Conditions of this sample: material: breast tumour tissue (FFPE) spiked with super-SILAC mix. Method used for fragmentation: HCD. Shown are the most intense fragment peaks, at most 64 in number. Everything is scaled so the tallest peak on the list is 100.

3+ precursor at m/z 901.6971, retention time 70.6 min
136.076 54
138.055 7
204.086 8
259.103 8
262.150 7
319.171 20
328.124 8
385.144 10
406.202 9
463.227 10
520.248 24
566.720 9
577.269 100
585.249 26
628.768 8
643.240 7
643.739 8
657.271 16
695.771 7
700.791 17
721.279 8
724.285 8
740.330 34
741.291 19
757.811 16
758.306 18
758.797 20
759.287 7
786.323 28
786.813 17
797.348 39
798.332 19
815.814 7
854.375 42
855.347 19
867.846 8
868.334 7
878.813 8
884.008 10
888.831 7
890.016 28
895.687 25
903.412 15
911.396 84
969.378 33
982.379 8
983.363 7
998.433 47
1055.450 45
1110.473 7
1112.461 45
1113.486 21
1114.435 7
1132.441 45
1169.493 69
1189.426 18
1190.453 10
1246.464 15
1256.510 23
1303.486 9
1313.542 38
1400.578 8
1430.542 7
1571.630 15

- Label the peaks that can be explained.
  immonium Y 136.076
b4 259.103
y2 262.150
y3 319.171
y4 406.202
y5 463.227
y6 520.248
b14++ 566.720
y7 577.269
y15++ 585.249
y16++ 628.768
b17-H2O++ 643.240
b17-NH3++ 643.739
y17++ 657.271
b18++ 695.771
y18++ 700.791
b19++ 724.285
y8 740.330
b10 741.291
y20++ 757.811
y20++ isotope 758.306
b20-H2O++ 758.797
b20-NH3++ 759.287
y21++ 786.323
y9 797.348
b22-H2O++ 815.814
y10 854.375
b12 855.347
y22++ 867.846
precursor-H2O+++ 895.687
y11 911.396
b13 969.378
b27++ 982.379
y12 998.433
y13 1055.450
y14 1112.461
b14-H2O 1114.435
b14 1132.441
y15 1169.493
b16 1246.464
y16 1256.510
b17 1303.486
y17 1313.542
y18 1400.578
b19-NH3 1430.542
y21 1571.630

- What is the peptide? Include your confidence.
  GSGGGHSGGSGGNYGGGSGSGGGSGGGYGGGSGSR
Estimated confidence: confident

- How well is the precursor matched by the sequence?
  The expected m/z is 901.6968, making the error +0.3 ppm.

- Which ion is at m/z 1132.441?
  m/z 1132.441 is due to b14, that is, the first 14 residues (GSGGGHSGGSGGNY), charge 1+.